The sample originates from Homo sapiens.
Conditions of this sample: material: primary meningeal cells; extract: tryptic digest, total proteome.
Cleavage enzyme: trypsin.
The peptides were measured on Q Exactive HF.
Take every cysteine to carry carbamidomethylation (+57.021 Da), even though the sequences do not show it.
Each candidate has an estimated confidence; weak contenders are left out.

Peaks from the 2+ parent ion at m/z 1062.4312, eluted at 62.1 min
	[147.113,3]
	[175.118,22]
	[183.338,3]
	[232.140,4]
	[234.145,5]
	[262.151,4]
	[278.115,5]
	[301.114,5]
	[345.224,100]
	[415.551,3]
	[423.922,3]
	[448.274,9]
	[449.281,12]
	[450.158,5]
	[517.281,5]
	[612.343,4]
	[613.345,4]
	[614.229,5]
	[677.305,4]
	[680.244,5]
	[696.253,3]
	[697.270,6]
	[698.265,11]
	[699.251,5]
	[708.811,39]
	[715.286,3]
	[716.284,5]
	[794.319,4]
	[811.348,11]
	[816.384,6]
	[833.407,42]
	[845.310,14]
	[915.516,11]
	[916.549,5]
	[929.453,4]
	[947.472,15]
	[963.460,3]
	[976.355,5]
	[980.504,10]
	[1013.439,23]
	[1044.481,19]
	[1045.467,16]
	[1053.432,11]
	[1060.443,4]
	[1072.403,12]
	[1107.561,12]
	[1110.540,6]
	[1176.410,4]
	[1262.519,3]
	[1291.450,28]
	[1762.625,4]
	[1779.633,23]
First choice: [Acetyl]-SNGYEDHMAEDCRGDIGR 99%
Calculated monoisotopic mass: 2122.8433 Da
Mass error: +2.2 ppm
Matched intensity: 56%
Backbone bonds with an ion: 10 of 17
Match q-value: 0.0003
Source protein: ELAV-like protein 1 (ELAVL1, Q15717)
Position in protein: 2-19
Observed mass: 2122.848 Da
Residues the ladder does not order: S1-G3, Y4-D6, A9-E10, C12-R13, G14-D15
Fragment assignments:
	[147.113,3] [?]
	[175.118,22] [y1]
	[183.338,3] [?]
	[232.140,4] [y2]
	[234.145,5] [?]
	[262.151,4] [?]
	[278.115,5] [?]
	[301.114,5] [b3]
	[345.224,100] [y3]
	[415.551,3] [?]
	[423.922,3] [?]
	[448.274,9] [?]
	[449.281,12] [?]
	[450.158,5] [?]
	[517.281,5] [y5]
	[612.343,4] [?]
	[613.345,4] [?]
	[614.229,5] [?]
	[677.305,4] [?]
	[680.244,5] [?]
	[696.253,3] [?]
	[697.270,6] [?]
	[698.265,11] [?]
	[699.251,5] [?]
	[708.811,39] [y12++]
	[715.286,3] [?]
	[716.284,5] [?]
	[794.319,4] [?]
	[811.348,11] [?]
	[816.384,6] [y7-NH3]
	[833.407,42] [y7]
	[845.310,14] [b7]
	[915.516,11] [?]
	[916.549,5] [?]
	[929.453,4] [?]
	[947.472,15] [?]
	[963.460,3] [?]
	[976.355,5] [b8]
	[980.504,10] [?]
	[1013.439,23] [?]
	[1044.481,19] [?]
	[1045.467,16] [?]
	[1053.432,11] [p-H2O++]
	[1060.443,4] [y9-NH3]
	[1072.403,12] [?]
	[1107.561,12] [?]
	[1110.540,6] [?]
	[1176.410,4] [b10]
	[1262.519,3] [y11-NH3]
	[1291.450,28] [b11]
	[1762.625,4] [b15-NH3]
	[1779.633,23] [b15]